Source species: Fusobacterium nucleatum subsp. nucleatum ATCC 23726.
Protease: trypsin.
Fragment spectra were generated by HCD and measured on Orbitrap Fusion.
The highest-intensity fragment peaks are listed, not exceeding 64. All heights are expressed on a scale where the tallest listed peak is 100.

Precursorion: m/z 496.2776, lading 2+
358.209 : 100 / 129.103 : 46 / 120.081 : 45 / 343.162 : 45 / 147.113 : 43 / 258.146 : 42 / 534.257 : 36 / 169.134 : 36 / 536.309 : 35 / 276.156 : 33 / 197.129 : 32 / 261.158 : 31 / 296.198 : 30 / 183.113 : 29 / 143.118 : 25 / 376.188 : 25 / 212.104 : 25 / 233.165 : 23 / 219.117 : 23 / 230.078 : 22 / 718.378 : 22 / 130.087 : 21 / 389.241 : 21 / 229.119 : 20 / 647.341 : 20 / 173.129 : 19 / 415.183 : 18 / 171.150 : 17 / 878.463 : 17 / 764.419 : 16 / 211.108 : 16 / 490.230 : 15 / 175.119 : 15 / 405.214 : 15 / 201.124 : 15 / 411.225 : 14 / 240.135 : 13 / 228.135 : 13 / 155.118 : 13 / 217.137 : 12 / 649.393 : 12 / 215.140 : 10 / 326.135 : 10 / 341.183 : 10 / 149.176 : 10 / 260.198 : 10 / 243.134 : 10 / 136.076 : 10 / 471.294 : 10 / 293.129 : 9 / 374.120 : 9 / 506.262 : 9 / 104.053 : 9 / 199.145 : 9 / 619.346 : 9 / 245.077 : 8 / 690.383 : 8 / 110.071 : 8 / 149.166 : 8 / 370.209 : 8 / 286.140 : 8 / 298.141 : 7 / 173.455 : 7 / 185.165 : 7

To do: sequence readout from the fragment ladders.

For the precursor at m/z 496.2776 in charge state 2+, the neutral mass is 990.541 Da.

y ladder from the C-terminus, baseline water + proton = 19.018:
y1 147.113: +128.095 = K
y2 276.156: +129.043 = E
y3 389.241: +113.085 = L/I
y4 536.309: +147.068 = F
y5 649.393: +113.084 = L/I
y6 764.419: +115.026 = D
y7 878.463: +114.044 = N
Interval from the last y ion to the full peptide (MH+): 113.08 = L/I

The b ladder begins at 1.007 (a proton) and is read from the N-terminus:
b2 228.135: +227.128 = a gap consistent with A + R, or L/I + N, or Q + V
b3 343.162: +115.027 = D

Peptide: LNDIFIEK | calculated mass: 990.539 Da. Note that the steps do not separate L from I.

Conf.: 99%
Annotated peaks: 120.08 is F immonium | 129.10 is y1-H2O | 130.09 is y1-NH3 | 147.11 is y1 | 211.11 is b2-NH3 | 228.14 is b2 | 258.15 is y2-H2O | 276.16 is y2 | 326.14 is b3-NH3 | 343.16 is b3 | 376.19 is internal DIF | 389.24 is y3 | 490.23 is internal NDIF | 536.31 is y4 | 649.39 is y5 | 764.42 is y6 | 878.46 is y7